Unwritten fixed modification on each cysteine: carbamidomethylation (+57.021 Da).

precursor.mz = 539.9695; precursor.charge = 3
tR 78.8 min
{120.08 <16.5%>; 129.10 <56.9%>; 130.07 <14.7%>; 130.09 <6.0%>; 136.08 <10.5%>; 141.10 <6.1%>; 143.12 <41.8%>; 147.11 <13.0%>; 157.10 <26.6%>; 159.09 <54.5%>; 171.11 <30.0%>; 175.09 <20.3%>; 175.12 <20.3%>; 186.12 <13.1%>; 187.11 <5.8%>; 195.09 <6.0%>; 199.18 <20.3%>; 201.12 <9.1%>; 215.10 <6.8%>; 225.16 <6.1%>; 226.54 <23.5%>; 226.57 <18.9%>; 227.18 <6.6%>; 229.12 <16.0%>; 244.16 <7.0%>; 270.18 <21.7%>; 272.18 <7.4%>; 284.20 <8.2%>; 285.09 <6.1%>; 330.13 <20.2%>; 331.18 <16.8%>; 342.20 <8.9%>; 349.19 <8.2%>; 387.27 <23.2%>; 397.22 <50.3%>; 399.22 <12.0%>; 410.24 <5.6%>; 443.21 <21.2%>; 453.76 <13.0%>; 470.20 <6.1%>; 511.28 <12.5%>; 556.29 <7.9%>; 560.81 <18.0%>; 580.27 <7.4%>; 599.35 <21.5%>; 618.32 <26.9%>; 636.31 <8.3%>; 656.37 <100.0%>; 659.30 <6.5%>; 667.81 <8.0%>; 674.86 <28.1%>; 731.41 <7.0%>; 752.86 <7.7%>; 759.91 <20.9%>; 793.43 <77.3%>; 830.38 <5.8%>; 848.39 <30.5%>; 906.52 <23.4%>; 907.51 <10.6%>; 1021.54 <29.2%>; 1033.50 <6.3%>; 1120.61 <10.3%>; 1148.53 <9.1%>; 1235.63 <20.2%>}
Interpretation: VGLLDVDIHGPDIVR 0.99
Mods: none | Calculated monoisotopic mass: 1616.8886 Da | Backbone bonds with an ion: 12 of 14 | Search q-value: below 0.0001 | Source protein: Iron-sulfur cluster carrier protein (Ferpe_0461, H9UAQ7) | Residues: 53-67 | Species: Fervidobacterium pennivorans | Order taken from the database: P11-D12, I13-V14
Ion assignments:
129.10 → a_2
143.12 → internal GL-CO
157.10 → b_2
171.11 → internal GL
175.12 → y_1
187.11 → internal DV-CO
195.09 → internal HG
199.18 → internal LL-CO
201.12 → internal LD-CO
215.10 → internal DV
227.18 → internal LL
229.12 → internal LD
270.18 → b_3
284.20 → internal GLL
330.13 → internal DVD
342.20 → internal LLD
387.27 → y_3
397.22 → y_7++
399.22 → internal GLLD
443.21 → internal LDVD
453.76 → y_8++
511.28 → y_9++
560.81 → y_10++
599.35 → y_5
618.32 → y_11++
656.37 → y_6
674.86 → y_12++
731.41 → y_13++
759.91 → y_14++
793.43 → y_7
906.52 → y_8
1021.54 → y_9
1120.61 → y_10
1235.63 → y_11

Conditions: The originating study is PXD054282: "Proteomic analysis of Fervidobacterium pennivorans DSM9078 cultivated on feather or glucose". Derived from Fervidobacterium pennivorans DSM 9078. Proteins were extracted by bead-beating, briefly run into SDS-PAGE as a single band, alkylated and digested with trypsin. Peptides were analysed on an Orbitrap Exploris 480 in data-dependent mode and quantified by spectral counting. Conditions of this sample: strain: DSM 9078; genome: CP003260. Digestion of the proteins employed trypsin. The mass spectrometer used for acquisition was Orbitrap Exploris 480.